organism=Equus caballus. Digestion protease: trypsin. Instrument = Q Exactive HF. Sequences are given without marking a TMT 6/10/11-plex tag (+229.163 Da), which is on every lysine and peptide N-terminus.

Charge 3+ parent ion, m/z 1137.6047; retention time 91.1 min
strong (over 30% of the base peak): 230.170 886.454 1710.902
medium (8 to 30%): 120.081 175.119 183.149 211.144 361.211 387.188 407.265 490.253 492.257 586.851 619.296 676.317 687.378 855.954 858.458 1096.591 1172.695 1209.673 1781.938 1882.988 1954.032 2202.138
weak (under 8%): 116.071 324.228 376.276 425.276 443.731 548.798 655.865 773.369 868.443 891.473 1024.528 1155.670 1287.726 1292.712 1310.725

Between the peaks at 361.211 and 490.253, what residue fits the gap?
Observed 129.042, residue mass 129.043, matched to glutamate (E).

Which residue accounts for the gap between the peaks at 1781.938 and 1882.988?
The spacing of 101.050 matches threonine (T), whose residue mass is 101.048.

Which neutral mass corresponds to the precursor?
The m/z less the proton mass (1.00728), all multiplied by 3, is 3409.792 Da.

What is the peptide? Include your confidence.
MEEGPLPLLTFATAPYYDQKPGTSGLR
Match probability: 0.99

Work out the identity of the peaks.
175.119	y1
687.378	y7
1172.695	y9
586.851	y9++
1287.726	y10
1710.902	y13
855.954	y13++
1781.938	y14
891.473	y14++
1882.988	y15
1954.032	y16
2202.138	y18
361.211	b1
490.253	b2
619.296	b3
676.317	b4
773.369	b5
886.454	b6
1096.591	b8
1209.673	b9
1310.725	b10
1155.670	y9-NH3
868.443	b6-H2O
1292.712	b10-H2O
858.458	a6
183.149	internal PL-CO
211.144	internal PL
324.228	internal LPL
425.276	internal PLLT
1024.528	internal PYYDQK
120.081	F immonium
230.170	cleaved tag

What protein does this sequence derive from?
Phosphoglucomutase 1 (PGM1, A0A9L0R332), residues 15 to 41.

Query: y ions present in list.
y1, y7, y9, y10, y13, y14, y15, y16 and y18.

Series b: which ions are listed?
b1, b2, b3, b4, b5, b6, b8, b9 and b10.